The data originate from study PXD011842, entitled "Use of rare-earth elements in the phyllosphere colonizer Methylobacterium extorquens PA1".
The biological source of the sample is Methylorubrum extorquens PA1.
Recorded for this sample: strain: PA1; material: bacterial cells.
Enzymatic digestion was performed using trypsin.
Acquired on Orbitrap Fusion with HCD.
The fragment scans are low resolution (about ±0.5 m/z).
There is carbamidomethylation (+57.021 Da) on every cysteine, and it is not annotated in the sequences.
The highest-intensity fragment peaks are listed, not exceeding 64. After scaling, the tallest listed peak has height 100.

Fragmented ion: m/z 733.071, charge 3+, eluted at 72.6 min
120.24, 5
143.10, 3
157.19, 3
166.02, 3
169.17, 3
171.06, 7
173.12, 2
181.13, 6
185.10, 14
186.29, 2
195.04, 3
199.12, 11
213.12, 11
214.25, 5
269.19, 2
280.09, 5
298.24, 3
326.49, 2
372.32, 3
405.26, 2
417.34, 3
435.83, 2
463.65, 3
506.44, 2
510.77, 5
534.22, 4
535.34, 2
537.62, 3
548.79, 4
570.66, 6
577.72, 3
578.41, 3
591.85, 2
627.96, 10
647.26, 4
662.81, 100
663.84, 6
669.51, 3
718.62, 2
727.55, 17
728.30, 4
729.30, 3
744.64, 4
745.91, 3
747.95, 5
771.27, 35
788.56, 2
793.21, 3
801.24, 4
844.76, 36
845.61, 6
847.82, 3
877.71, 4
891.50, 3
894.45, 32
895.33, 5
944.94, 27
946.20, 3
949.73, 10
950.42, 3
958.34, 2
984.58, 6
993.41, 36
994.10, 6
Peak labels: y15^2+ at 771.27, y16^2+ at 844.76, y17^2+ at 894.45, y19^2+ at 993.41, b5 at 510.77, b7 at 744.64, y19^3+ or b14-18^2+ at 662.81, y18^2+ or b9 at 944.94
Shortlist:
  IVPTVFSEAVSGPGLSPVERR	high
Modified residues: none
Chemical formula: C98H161N27O30
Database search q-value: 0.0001
Protein match: DUF3313 domain-containing protein (KEC54_18850, A0A1P8QRK5)
Position in protein: 71-91
Taxon: Methylorubrum extorquens
Observed mass: 2196.191 Da